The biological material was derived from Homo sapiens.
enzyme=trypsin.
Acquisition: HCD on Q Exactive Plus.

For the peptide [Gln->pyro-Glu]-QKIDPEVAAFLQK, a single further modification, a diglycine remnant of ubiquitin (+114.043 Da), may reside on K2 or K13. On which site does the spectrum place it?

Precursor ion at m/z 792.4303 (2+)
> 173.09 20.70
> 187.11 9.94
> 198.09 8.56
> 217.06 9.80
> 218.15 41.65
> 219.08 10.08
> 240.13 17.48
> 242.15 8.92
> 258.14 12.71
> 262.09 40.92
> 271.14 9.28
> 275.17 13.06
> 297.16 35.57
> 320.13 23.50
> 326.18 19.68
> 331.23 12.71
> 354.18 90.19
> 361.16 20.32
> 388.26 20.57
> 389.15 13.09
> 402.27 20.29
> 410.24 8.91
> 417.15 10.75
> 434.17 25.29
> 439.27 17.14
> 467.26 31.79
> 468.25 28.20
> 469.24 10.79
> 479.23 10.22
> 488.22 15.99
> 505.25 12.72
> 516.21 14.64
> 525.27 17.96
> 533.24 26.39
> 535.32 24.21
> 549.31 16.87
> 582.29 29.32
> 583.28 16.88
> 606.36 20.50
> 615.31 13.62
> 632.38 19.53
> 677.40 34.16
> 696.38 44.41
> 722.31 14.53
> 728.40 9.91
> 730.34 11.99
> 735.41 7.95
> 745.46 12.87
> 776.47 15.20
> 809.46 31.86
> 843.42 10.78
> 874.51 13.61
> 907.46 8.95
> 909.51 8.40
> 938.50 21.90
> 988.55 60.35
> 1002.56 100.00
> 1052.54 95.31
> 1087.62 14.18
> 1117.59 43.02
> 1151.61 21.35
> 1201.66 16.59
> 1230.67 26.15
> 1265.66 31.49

Site = K2; peptide = [Gln->pyro-Glu]-QK[GG]IDPEVAAFLQK. Modification at K2 explains b2 at 354.18, y9 at 1002.56 and y10 at 1117.59; modification at K13 does not.

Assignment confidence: very strong, 99%
Peaks accounted for:
1002.56	y9
354.18	b2
1117.59	y10
677.40	y6
467.26	b3
582.29	b4
468.25	int(PEVAA)
1230.67	y11
535.32	y4
388.26	y3
606.36	y5
525.27	b9++
439.27	a3
776.47	y7
615.31	int(PEVAAF)
275.17	y2
258.14	y2-NH3
728.40	y12-NH3++
907.46	b7
242.15	int(VAA)